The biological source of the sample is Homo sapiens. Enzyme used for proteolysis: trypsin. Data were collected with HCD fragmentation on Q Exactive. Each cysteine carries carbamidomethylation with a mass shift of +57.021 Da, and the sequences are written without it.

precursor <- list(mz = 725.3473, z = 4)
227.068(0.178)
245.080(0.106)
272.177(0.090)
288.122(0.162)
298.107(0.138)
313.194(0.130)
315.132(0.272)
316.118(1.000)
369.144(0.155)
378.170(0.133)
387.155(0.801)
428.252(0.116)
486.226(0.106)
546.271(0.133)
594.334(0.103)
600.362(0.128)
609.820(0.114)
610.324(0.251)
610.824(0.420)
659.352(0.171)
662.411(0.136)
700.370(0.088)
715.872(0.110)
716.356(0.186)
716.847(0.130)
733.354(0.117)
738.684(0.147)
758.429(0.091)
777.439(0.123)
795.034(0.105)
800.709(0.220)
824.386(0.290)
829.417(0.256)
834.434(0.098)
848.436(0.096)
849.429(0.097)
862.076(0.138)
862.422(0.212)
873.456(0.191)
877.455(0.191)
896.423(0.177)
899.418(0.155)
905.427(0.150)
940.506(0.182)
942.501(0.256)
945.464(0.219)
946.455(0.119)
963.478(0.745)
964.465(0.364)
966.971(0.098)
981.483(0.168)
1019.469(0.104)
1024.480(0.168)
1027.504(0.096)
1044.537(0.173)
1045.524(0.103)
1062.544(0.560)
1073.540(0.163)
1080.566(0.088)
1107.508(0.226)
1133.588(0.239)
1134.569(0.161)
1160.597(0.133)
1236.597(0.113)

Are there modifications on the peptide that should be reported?
None to report.

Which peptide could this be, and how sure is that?
NAELAWCQEEHKNQGYYDYVKPR
Posterior probability: 99%

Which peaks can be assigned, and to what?
* 387.155 = int(QEE)
* 963.478 = y15^2
* 824.386 = y19^3
* 315.132 = b3
* 1107.508 = y17^2
* 800.709 = y18^3
* 940.506 = y7
* 369.144 = int(QEE-H2O)
* 738.684 = y17^3
* 298.107 = b3-NH3
* 862.076 = y20^3
* 662.411 = y5
* 1160.597 = y9
* 378.170 = int(DYV)
* 777.439 = y6
* 834.434 = y13^2
* 1027.504 = y16^2
* 272.177 = y2

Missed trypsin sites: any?
The peptide has 1, after K12.

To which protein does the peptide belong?
2-oxoglutarate dehydrogenase complex component E1 (OGDH, Q02218), residues 950 to 972.